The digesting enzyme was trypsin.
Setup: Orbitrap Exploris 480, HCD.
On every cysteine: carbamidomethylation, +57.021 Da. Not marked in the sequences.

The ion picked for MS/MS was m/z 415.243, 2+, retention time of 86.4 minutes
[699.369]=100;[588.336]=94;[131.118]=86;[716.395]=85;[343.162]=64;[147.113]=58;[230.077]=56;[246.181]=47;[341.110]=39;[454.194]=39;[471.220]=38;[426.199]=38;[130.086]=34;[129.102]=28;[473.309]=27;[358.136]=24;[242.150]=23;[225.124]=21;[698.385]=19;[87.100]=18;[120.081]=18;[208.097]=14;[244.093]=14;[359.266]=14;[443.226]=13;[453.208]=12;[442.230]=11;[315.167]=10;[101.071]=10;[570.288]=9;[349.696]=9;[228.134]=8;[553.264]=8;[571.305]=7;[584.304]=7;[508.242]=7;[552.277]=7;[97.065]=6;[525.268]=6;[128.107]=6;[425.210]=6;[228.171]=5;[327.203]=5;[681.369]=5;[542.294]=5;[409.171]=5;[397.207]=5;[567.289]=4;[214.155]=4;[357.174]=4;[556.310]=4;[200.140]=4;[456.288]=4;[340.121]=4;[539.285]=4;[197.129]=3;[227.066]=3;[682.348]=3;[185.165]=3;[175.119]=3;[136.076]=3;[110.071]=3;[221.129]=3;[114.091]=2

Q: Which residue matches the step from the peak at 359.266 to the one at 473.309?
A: A gap of 114.043 fits asparagine (N), residue mass 114.043.

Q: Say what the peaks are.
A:
imm Q 101.071
y1-H2O 129.102
y1-NH3 130.086
y1 147.113
int NL-CO 200.140
a2 214.155
b2-NH3 225.124
int NL 228.134
y2-H2O 228.171
int DN 230.077
b2 242.150
int QD 244.093
y2 246.181
int NLV 327.203
int DNL 343.162
y6-H2O²⁺ 349.696
b3 357.174
int QDN 358.136
y3 359.266
int DNLV 442.230
a4 443.226
b4-H2O 453.208
b4-NH3 454.194
b4 471.220
y4 473.309
a5 556.310
y5-NH3 571.305
b5 584.304
y5 588.336
y6-H2O 698.385
y6-NH3 699.369
y6 716.395

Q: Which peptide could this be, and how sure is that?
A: LQDNLVK, probability 99%

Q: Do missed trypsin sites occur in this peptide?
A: No missed cleavages.

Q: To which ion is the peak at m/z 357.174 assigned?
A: The ion b3 accounts for m/z 357.174: the first 3 residues (LQD), charge 1+.